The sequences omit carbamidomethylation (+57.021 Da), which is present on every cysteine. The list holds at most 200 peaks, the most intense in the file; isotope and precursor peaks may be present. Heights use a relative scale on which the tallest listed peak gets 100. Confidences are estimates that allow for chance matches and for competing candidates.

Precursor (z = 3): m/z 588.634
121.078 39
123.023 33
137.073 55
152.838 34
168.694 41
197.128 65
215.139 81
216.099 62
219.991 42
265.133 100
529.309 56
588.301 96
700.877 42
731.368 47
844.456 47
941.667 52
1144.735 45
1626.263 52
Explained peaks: y4 at 529.31, y6 at 731.37, y7 at 844.46, a2 at 215.14
Peptide matches:
- ELSQAYEVLSDPEKR (0.40)
- EISQAYEVLSDPEKR (0.20)
These differ only by I and L, which have the same mass.
Observed mass: 1762.880 Da

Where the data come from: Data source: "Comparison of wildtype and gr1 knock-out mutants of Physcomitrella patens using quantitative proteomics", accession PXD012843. Species sampled: Physcomitrium patens. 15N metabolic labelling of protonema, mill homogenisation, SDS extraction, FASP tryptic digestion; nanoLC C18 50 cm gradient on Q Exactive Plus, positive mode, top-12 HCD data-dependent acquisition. The sample: material: protonema; treatment: low light; mixed genotypes: wild type background (plastid roGFP2 sensor line) and gr1 knockout. The protease here was trypsin. Fragmentation = HCD.